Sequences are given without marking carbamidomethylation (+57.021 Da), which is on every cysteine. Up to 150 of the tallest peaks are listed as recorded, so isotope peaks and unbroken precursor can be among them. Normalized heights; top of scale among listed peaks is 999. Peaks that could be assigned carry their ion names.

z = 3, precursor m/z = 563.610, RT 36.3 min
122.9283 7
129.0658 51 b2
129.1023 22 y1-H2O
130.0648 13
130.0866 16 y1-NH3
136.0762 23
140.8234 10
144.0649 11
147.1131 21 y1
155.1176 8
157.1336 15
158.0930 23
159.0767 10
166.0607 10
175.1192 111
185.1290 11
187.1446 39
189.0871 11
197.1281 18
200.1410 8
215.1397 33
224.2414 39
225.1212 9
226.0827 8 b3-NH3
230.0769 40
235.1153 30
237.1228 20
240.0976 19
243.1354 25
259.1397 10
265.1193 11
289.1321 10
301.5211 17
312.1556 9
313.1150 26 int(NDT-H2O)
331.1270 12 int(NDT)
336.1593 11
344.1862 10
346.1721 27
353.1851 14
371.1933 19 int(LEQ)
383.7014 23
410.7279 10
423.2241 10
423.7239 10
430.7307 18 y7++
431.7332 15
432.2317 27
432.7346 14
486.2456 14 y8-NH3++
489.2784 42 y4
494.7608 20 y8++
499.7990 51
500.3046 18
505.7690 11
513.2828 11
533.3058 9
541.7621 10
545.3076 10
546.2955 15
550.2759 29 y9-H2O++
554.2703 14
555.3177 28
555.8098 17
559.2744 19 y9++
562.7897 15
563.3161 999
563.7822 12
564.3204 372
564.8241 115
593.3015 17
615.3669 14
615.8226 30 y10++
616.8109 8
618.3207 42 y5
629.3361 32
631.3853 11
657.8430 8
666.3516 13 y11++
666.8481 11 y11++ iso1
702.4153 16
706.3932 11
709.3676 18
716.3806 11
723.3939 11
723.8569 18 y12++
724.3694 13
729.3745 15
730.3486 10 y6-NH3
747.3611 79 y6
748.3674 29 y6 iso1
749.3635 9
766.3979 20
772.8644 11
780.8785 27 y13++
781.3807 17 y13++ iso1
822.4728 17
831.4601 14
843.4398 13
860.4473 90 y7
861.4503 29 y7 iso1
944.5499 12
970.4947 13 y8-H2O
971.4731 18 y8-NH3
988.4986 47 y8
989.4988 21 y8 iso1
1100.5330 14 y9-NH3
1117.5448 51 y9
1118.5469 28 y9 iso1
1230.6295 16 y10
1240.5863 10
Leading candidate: GANDTLEQLEEARDK 0.99
Modified residues: none | Calculated mass: 1687.8013 Da | Intensity explained: 25% | Cleavages seen: 11 of 14 | Source protein: Superoxide dismutase (OGH68_11990, A0ABY6I5M7) | Protein positions: 39-53 | Order not shown by the fragments: G1-A2, A12-D14

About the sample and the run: The material is from Streptomyces peucetius subsp. caesius. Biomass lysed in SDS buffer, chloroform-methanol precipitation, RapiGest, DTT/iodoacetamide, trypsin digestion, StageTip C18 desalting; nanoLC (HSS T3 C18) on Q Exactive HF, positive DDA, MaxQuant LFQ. Enzymatic digestion was performed using trypsin. Fragment spectra were generated by HCD and measured on Q Exactive HF.